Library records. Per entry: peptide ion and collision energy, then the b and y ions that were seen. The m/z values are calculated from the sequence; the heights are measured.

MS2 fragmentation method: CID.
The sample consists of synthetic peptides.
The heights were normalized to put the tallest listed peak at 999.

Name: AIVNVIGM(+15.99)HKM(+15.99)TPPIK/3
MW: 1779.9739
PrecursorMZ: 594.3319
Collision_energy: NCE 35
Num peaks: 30
185.128 36 b2
260.197 5 y2
284.197 28 b3
351.696 3 y6(2+)
398.240 34 b4
415.744 12 y7(2+)
454.302 19 y4
476.258 5 b9(2+)
497.308 65 b5
540.305 9 b10(2+)
555.350 21 y5
586.302 152 y10(2+)
610.392 40 b6
613.823 7 b11(2+)
642.844 516 y11(2+)
664.347 15 b12(2+)
667.414 15 b7
692.378 137 y12(2+)
702.385 21 y6
712.873 11 b13(2+)
749.399 601 y13(2+)
761.399 15 b14(2+)
798.934 999 y14(2+)
817.941 111 b15(2+)
830.480 3 y7
855.476 9 y15(2+)
951.508 4 b9
967.539 4 y8
1079.603 2 b10
1171.596 2 y10

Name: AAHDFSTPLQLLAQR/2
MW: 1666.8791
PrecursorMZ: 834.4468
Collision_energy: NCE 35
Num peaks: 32
280.140 44 b3
303.178 16 y2
374.215 101 y3
395.167 146 b4
414.188 3 b8(2+)
421.266 1 y7(2+)
487.299 107 y4
520.317 2 y9(2+)
542.236 254 b5
600.383 100 y5
629.268 147 b6
637.367 2 y11(2+)
683.362 2 b13(2+)
728.441 70 y6
730.315 219 b7
747.391 3 b14(2+)
763.410 921 y13(2+)
798.928 21 y14(2+)
841.525 22 y7
938.578 999 y8
940.452 163 b9
1039.626 350 y9
1068.511 57 b10
1126.658 471 y10
1181.595 78 b11
1273.726 278 y11
1294.679 106 b12
1365.716 33 b13
1388.753 203 y12
1493.775 37 b14
1525.812 2 y13
1596.849 1 y14

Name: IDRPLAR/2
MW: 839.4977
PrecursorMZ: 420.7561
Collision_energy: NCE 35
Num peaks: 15
175.119 100 y1
228.650 8 y4(2+)
229.118 35 b2
246.156 11 y2
298.182 65 b5(2+)
306.701 999 y5(2+)
359.240 21 y3
364.214 99 y6(2+)
385.219 115 b3
456.293 239 y4
482.272 10 b4
595.356 72 b5
612.394 4 y5
666.393 122 b6
727.421 4 y6

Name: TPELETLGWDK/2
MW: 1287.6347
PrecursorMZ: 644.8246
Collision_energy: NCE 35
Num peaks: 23
199.108 62 b2
262.140 85 y2
328.150 154 b3
360.190 3 y6(2+)
424.711 6 y7(2+)
441.234 148 b4
448.219 115 y3
481.253 7 y8(2+)
505.241 519 y4
545.774 32 y9(2+)
570.277 167 b5
594.301 999 y10(2+)
618.325 164 y5
671.325 52 b6
719.372 406 y6
784.409 58 b7
841.430 39 b8
848.415 655 y7
961.499 426 y8
1027.510 85 b9
1090.542 335 y9
1142.536 70 b10
1187.594 14 y10

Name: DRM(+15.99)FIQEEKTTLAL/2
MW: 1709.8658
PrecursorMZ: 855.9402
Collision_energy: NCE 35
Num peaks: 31
272.135 34 b2
316.223 37 y3
388.232 12 y7(2+)
417.271 49 y4
419.171 32 b3
518.318 52 y5
533.237 10 b8(2+)
566.239 119 b4
573.324 85 y10(2+)
597.285 80 b9(2+)
646.413 133 y6
647.808 138 b10(2+)
679.323 751 b5
698.332 172 b11(2+)
720.376 73 y12(2+)
754.874 593 b12(2+)
775.456 196 y7
790.393 701 b13(2+)
798.427 999 y13(2+)
807.382 644 b6
904.499 62 y8
936.424 438 b7
1032.557 54 y9
1065.467 675 b8
1145.641 27 y10
1193.562 233 b9
1292.710 6 y11
1294.610 52 b10
1395.657 35 b11
1439.745 8 y12
1595.846 1 y13

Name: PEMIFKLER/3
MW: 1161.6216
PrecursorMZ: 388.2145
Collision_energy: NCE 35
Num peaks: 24
152.584 2 y2(2+)
175.119 150 y1
209.126 102 y3(2+)
227.103 249 b2
273.174 90 y4(2+)
304.162 287 y2
346.708 171 y5(2+)
358.143 177 b3
373.699 12 b6(2+)
403.250 91 y6(2+)
417.246 962 y3
430.241 59 b7(2+)
468.770 999 y7(2+)
471.227 221 b4
494.762 31 b8(2+)
533.292 858 y8(2+)
545.341 229 y4
618.296 119 b5
692.409 174 y5
746.391 29 b6
805.493 32 y6
859.475 1 b7
936.534 1 y7
988.517 1 b8

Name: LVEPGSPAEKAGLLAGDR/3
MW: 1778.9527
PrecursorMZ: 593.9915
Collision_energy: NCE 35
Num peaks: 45
175.119 8 y1
209.606 15 y4(2+)
213.160 149 b2
266.148 10 y5(2+)
290.146 7 y2
322.690 4 y6(2+)
342.202 159 b3
347.167 144 y3
351.201 2 y7(2+)
386.719 1 y8(2+)
418.204 135 y4
439.255 3 b4
450.767 8 y9(2+)
496.277 7 b5
504.772 3 b10(2+)
515.288 12 y10(2+)
531.289 79 y5
540.290 14 b11(2+)
550.807 5 y11(2+)
568.801 15 b12(2+)
583.309 30 b6
599.333 97 y12(2+)
625.343 48 b13(2+)
642.849 12 y13(2+)
644.373 20 y6
671.360 36 y14(2+)
680.361 2 b7
681.885 38 b14(2+)
701.394 26 y7
717.404 129 b15(2+)
719.886 892 y15(2+)
745.914 8 b16(2+)
751.398 3 b8
772.431 119 y8
784.407 999 y16(2+)
803.428 10 b17(2+)
833.942 38 y17(2+)
880.441 6 b9
900.526 3 y9
1008.536 3 b10
1029.569 1 y10
1079.573 1 b11
1136.595 3 b12
1197.659 1 y12
1249.679 1 b13

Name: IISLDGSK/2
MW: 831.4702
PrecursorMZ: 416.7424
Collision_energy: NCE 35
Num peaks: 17
147.113 2 y1
203.600 1 y4(2+)
227.175 249 b2
234.145 1 y2
260.142 1 y5(2+)
291.166 13 y3
303.658 2 y6(2+)
314.207 15 b3
360.200 4 y7(2+)
406.193 10 y4
427.292 2 b4
519.277 21 y5
542.318 8 b5
599.340 1 b6
606.309 999 y6
686.372 3 b7
719.393 40 y7

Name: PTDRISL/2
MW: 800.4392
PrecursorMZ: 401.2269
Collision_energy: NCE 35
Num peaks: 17
132.102 78 y1
199.108 195 b2
219.134 210 y2
235.622 79 b4(2+)
244.663 3 y4(2+)
292.164 120 b5(2+)
302.177 1 y5(2+)
314.135 89 b3
332.218 19 y3
335.680 679 b6(2+)
352.701 6 y6(2+)
470.236 104 b4
488.319 134 y4
583.320 313 b5
603.346 979 y5
670.352 279 b6
704.394 999 y6

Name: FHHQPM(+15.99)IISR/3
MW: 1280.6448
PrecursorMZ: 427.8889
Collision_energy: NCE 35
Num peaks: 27
175.119 18 y1
188.121 6 y3(2+)
211.600 2 b3(2+)
244.663 22 y4(2+)
262.151 128 y2
275.630 58 b4(2+)
285.135 209 b2
318.181 18 y5(2+)
324.156 106 b5(2+)
366.707 999 y6(2+)
375.235 408 y3
397.674 454 b6(2+)
422.194 724 b3
454.216 165 b7(2+)
488.319 430 y4
499.266 247 y8(2+)
510.758 61 b8(2+)
550.252 251 b4
554.274 22 b9(2+)
567.795 244 y9(2+)
635.354 56 y5
647.305 3 b5
732.407 98 y6
794.340 12 b6
860.466 13 y7
907.424 5 b7
997.525 1 y8

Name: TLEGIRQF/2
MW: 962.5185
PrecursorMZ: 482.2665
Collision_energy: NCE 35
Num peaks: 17
166.086 36 y1
215.139 375 b2
282.169 8 y4(2+)
294.145 28 y2
344.182 142 b3
375.201 107 y6(2+)
399.727 112 b7(2+)
401.203 36 b4
431.743 46 y7(2+)
450.246 291 y3
514.287 78 b5
563.330 58 y4
620.352 436 y5
670.388 66 b6
749.394 999 y6
798.447 77 b7
862.478 5 y7

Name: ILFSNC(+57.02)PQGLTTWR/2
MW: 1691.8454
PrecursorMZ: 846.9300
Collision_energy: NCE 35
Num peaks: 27
361.198 108 y2
374.244 50 b3
461.276 49 b4
462.246 270 y3
559.774 17 y9(2+)
563.294 687 y4
575.319 105 b5
616.796 21 y10(2+)
660.312 70 y11(2+)
676.378 79 y5
733.399 827 y6
733.846 827 y12(2+)
735.349 267 b6
790.388 77 y13(2+)
832.402 30 b7
861.458 29 y7
958.510 999 y8
960.461 179 b8
1017.482 48 b9
1118.541 294 y9
1130.566 298 b10
1231.614 96 b11
1232.584 252 y10
1319.616 182 y11
1332.662 49 b12
1466.685 53 y12
1518.741 64 b13